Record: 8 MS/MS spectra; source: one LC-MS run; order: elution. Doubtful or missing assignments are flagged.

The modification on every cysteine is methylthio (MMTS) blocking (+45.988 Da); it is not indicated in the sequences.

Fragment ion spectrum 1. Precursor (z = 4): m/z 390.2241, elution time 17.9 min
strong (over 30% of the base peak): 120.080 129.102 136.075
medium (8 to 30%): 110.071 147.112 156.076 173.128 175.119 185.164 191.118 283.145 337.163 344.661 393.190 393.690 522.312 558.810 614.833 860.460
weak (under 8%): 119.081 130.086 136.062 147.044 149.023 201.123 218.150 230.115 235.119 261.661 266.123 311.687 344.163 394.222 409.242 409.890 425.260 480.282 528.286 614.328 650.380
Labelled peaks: none
What it could be: unidentified

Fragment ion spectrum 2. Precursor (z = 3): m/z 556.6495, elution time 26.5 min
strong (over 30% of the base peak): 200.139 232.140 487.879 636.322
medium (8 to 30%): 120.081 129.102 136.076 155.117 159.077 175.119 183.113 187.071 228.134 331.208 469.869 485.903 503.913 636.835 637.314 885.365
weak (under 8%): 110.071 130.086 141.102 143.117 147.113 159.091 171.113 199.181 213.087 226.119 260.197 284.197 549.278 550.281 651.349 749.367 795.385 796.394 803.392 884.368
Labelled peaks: none
What it could be: no peptide assigned

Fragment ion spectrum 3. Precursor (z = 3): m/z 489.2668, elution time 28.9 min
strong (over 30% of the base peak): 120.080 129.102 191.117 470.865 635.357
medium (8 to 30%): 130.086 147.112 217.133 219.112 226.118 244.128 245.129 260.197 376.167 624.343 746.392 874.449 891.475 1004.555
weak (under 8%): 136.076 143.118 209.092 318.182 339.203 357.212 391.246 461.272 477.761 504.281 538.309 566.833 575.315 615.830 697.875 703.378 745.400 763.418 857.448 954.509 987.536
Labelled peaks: 147.112 -> y1; 260.197 -> y2; 538.309 -> y4; 635.357 -> y5; 318.182 -> y5^2; 763.418 -> y6; 891.475 -> y7; 1004.555 -> y8; 566.833 -> y9^2; 624.343 -> y10^2; 697.875 -> y11^2; 219.112 -> b2; 575.315 -> b5; 703.378 -> b6; 129.102 -> y1-18; 130.086 -> y1-17; 746.392 -> y6-17; 874.449 -> y7-17; 987.536 -> y8-17; 615.830 -> y10-17^2; 191.117 -> a2; 217.133 -> internal PF-28; 226.118 -> internal QP; 244.128 -> internal DK; 245.129 -> internal PF; 357.212 -> internal DKI; 376.167 -> internal PFM; 504.281 -> internal FDKI; 120.080 -> imm. F
What it could be:
  AFDKIQQPFMLK (prob. 99%)
Mass error: -0.9 ppm | Stretches of unproven order: F9-M10

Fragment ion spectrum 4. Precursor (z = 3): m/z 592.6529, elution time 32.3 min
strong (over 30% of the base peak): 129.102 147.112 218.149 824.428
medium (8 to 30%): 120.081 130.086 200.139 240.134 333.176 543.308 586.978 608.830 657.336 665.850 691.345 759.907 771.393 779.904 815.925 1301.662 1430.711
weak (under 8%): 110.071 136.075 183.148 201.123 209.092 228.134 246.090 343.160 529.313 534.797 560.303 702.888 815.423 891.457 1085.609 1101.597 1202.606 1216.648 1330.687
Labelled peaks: 147.112 -> y1; 218.149 -> y2; 333.176 -> y3; 560.303 -> y5; 691.345 -> y6; 891.457 -> y8; 1101.597 -> y10; 702.888 -> y12^2; 759.907 -> y13^2; 824.428 -> y14^2; 1085.609 -> b9; 543.308 -> b9^2; 1216.648 -> b10; 608.830 -> b10^2; 1330.687 -> b11; 665.850 -> b11^2; 779.904 -> b13^2; 815.423 -> b14^2; 129.102 -> y1-18; 130.086 -> y1-17; 200.139 -> y2-18; 201.123 -> y2-17; 240.134 -> b2-18; 534.797 -> b9-17^2; 771.393 -> b13-17^2; 586.978 -> prec-17^3; 228.134 -> internal NI; 246.090 -> internal MN; 343.160 -> internal NID; 120.081 -> imm. F; 815.925 -> b14^2 13C
What it could be:
  KENFRPISLMNIDAK (prob. 99%)
Mass error: -1.8 ppm | Stretches of unproven order: F4-R5, P6-I7, S8-L9

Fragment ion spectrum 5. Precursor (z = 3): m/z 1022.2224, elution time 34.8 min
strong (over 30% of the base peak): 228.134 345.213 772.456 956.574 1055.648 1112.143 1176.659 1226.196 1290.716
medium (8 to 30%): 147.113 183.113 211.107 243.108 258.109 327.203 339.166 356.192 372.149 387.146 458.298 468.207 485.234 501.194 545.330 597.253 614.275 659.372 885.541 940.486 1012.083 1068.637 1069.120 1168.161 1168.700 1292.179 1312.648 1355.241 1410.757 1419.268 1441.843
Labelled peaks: 147.113 -> y1; 345.213 -> y3; 458.298 -> y4; 545.330 -> y5; 659.372 -> y6; 772.456 -> y7; 885.541 -> y8; 956.574 -> y9; 1055.648 -> y10; 1012.083 -> y19^2; 1112.143 -> y21^2; 1176.659 -> y22^2; 1226.196 -> y23^2; 1290.716 -> y24^2; 1355.241 -> y25^2; 1419.268 -> y26^2; 228.134 -> b2; 356.192 -> b3; 485.234 -> b4; 614.275 -> b5; 1312.648 -> b11; 327.203 -> y3-18; 1410.757 -> y26-17^2; 211.107 -> b2-17; 339.166 -> b3-17; 468.207 -> b4-17; 597.253 -> b5-17; 243.108 -> internal NQ; 258.109 -> internal QE; 372.149 -> internal NQE; 501.194 -> internal NQEE
What it could be:
  LNQEEVESLNRPITGSEIVAIINSLPTK (prob. 99%)
Mass error: +0.1 ppm | Stretches of unproven order: L1-N2, S8-L9, N10-R11, P12-I18, P26-T27

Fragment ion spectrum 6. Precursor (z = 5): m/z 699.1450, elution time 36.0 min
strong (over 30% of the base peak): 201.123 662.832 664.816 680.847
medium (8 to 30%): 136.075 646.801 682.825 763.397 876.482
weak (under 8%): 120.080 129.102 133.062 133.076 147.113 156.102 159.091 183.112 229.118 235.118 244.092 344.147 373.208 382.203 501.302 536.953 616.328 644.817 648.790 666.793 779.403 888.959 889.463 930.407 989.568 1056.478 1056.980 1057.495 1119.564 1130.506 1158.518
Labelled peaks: 147.113 -> y1; 373.208 -> y3; 501.302 -> y4; 616.328 -> y5; 763.397 -> y6; 382.203 -> y6^2; 876.482 -> y7; 989.568 -> y8; 888.959 -> y14^2; 229.118 -> b2; 344.147 -> b3; 1158.518 -> b9; 129.102 -> y1-18; 201.123 -> a2; 120.080 -> imm. F; 136.075 -> imm. Y; 159.091 -> imm. W; 889.463 -> y14^2 13C
What it could be:
  DIDQWNRTEPSEIMPHIYNYLIFDKPEK (prob. 90%)
Mass error: +0.5 ppm | Stretches of unproven order: D1-I2, Q4-E9, P10-M14, P15-Y20, P26-E27

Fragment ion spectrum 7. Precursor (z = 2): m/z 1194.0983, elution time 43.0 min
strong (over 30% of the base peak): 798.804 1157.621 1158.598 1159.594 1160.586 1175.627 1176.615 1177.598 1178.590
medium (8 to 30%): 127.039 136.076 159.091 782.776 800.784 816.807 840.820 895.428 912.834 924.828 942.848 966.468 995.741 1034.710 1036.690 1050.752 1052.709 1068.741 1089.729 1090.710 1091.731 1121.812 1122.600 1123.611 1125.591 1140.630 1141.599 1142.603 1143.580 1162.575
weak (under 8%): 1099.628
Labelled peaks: none
What it could be: no confident match

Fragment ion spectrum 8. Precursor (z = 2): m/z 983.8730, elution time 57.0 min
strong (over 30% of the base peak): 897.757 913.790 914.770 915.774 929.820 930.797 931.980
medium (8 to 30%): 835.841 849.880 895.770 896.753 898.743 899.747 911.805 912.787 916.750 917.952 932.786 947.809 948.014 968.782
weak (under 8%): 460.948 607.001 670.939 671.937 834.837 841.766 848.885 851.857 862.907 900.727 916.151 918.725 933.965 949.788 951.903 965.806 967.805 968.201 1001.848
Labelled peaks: none
What it could be: unknown

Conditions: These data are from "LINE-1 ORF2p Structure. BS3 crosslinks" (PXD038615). The sample is from Homo sapiens. Conditions of this sample: material: purified full-length ORF2p protein; treatment: BS3 cross-linker. Digested with trypsin. Fragmentation was carried out by HCD, with Orbitrap Exploris 480 as the instrument.